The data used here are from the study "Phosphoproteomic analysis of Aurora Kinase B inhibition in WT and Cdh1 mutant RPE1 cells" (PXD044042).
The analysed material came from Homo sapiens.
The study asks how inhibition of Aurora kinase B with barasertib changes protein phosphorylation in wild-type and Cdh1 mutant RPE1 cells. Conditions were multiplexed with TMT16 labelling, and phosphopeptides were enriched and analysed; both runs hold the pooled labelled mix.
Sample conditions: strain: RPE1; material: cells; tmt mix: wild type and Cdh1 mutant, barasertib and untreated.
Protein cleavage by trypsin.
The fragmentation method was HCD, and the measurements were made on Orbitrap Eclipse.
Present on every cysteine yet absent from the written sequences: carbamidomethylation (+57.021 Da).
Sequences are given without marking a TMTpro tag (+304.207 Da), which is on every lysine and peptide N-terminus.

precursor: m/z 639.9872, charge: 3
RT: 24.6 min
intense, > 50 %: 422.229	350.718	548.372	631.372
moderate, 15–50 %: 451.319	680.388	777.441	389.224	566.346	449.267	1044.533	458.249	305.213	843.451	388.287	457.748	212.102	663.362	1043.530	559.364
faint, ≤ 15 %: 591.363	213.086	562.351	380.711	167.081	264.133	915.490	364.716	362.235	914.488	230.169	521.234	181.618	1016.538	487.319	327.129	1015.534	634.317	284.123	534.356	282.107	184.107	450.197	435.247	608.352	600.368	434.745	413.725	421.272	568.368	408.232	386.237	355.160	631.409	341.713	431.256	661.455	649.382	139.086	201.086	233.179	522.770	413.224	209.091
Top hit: GSIS[Phospho]PDAEPNDK [almost certain, 99%]
Modifications: phosphorylation on S4; Calculated monoisotopic mass: 1916.9378 Da; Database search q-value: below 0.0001; Protein match: FH1/FH2 domain-containing protein 3 (FHOD3, Q2V2M9); Protein's organism: Homo sapiens
Explained peaks: 451.319 is y1 | 566.346 is y2 | 680.388 is y3 | 777.441 is y4 | 389.224 is y4++ | 362.235 is b1 | 449.267 is b2 | 562.351 is b3 | 663.362 is y3-NH3 | 380.711 is y4-NH3++ | 431.256 is b2-H2O | 631.372 is b4-H3PO4 | 843.451 is b6-H3PO4 | 914.488 is b7-H3PO4 | 1043.530 is b8-H3PO4 | 421.272 is a2 | 534.356 is a3 | 184.107 is internal PN-CO | 201.086 is internal AE | 212.102 is internal PN | 213.086 is internal PD | 284.123 is internal PDA | 327.129 is internal PND | 305.213 is tag ion | 915.490 is b7-H3PO4 M+1